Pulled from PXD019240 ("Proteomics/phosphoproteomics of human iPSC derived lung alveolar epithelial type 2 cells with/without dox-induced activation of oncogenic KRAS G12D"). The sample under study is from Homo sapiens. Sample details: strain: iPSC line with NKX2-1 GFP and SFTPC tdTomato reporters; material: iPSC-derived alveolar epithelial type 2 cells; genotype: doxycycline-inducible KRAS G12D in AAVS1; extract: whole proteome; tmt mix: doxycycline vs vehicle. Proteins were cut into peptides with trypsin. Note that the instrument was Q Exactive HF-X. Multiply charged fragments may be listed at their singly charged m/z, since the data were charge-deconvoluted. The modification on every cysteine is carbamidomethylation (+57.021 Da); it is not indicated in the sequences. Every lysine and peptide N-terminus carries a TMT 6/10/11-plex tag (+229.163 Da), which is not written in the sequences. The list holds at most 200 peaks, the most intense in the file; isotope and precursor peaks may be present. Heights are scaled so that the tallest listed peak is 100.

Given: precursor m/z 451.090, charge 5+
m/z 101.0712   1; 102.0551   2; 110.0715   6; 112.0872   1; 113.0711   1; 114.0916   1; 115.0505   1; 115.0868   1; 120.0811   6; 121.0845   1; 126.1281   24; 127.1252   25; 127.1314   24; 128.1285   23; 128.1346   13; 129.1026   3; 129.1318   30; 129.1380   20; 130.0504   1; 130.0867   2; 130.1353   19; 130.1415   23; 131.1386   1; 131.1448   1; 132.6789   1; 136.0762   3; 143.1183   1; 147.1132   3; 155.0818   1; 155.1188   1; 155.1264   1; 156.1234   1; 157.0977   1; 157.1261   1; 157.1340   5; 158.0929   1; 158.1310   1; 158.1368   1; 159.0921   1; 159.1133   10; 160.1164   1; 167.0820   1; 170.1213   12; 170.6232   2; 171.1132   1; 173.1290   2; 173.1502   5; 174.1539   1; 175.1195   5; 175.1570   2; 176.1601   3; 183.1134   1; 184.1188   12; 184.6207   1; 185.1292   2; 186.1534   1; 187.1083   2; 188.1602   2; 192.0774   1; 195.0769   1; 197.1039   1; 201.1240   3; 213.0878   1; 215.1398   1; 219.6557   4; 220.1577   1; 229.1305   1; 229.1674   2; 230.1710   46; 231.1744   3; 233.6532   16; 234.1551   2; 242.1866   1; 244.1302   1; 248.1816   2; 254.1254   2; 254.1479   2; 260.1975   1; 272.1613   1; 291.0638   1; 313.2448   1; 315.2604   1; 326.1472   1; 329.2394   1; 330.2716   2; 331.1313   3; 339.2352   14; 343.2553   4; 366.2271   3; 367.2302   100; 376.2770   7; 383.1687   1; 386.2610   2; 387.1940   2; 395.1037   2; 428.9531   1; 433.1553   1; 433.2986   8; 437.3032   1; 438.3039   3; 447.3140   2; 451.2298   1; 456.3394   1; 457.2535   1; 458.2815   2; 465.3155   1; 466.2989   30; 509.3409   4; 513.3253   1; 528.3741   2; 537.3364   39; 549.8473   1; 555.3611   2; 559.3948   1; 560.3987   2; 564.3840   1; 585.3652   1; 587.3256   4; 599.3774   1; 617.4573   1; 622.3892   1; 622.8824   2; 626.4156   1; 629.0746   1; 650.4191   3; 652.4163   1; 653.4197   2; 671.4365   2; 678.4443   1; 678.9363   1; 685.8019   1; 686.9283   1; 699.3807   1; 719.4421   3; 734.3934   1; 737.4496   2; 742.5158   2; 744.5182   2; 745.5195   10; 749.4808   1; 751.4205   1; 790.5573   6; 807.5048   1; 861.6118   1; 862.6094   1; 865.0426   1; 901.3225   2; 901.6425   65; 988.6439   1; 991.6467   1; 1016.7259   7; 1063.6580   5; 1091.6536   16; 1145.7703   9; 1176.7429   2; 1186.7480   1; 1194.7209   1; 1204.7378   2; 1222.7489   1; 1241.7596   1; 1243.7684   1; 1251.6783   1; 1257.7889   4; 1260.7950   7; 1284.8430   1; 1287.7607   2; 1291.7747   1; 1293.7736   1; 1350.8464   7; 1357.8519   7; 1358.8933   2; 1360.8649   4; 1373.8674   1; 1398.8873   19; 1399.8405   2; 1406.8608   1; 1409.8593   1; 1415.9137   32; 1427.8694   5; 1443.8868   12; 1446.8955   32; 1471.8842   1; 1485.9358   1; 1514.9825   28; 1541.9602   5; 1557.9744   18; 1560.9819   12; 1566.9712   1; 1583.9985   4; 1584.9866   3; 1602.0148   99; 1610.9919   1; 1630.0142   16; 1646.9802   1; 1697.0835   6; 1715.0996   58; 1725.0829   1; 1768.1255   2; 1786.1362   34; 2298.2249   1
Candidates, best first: {"HVALSVGGREILKGK": 0.99}
PTMs: only the fixed ones; Chemical formula: C93[13C]12H182N25[15N]3O25; Explained intensity: 69%; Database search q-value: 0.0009; Protein match: NudC domain-containing protein 2 (NUDCD2, Q8WVJ2); Species: Homo sapiens; Residues whose order the peaks leave open: G8-R9
Explained peaks: y1 376.2770; y2 433.2986; y3 790.5573; y5 1016.7259; y6 1145.7703; y8 1358.8933; y9 1415.9137; y10 1514.9825; y11 1602.0148; y12 1715.0996; y13 1786.1362; y14+++ 629.0746; b1 367.2302; b1++ 184.1188; b2 466.2989; b2++ 233.6532; b3 537.3364; b4 650.4191; b5 737.4496; y6-H2O++ 564.3840; y7-NH3 1284.8430; y8-NH3++ 671.4365; y9-NH3 1398.8873; y10-NH3++ 749.4808; y11-H2O 1583.9985; y12-H2O 1697.0835; y13-H2O 1768.1255; b5-H2O 719.4421; a1 339.2352; a2 438.3039; a3 509.3409; internal GG 115.0505; internal VG-CO 129.1026; internal VA-CO 143.1183; internal VG 157.0977; internal AL-CO 157.1340; internal SV-CO 159.1133; internal VA 171.1132; internal LS-CO 173.1290; internal LS-H2O 183.1134; internal AL 185.1292; internal SV 187.1083; internal LS 201.1240; internal SVG 244.1302; internal ALS 272.1613; internal LKG 528.3741; immonium E 102.0551; immonium H 110.0715; immonium R-NH3 112.0872; whole tag 230.1710; reporter 126.1281; reporter 127.1252; reporter 127.1314; reporter 128.1285; reporter 128.1346; reporter 129.1318; reporter 129.1380; reporter 130.1353; reporter 130.1415; reporter 131.1386; reporter 131.1448; internal AL-CO M+1 158.1368; internal SV-CO M+1 160.1164; b1++ M+1 184.6207; whole tag M+1 231.1744; b2++ M+1 234.1551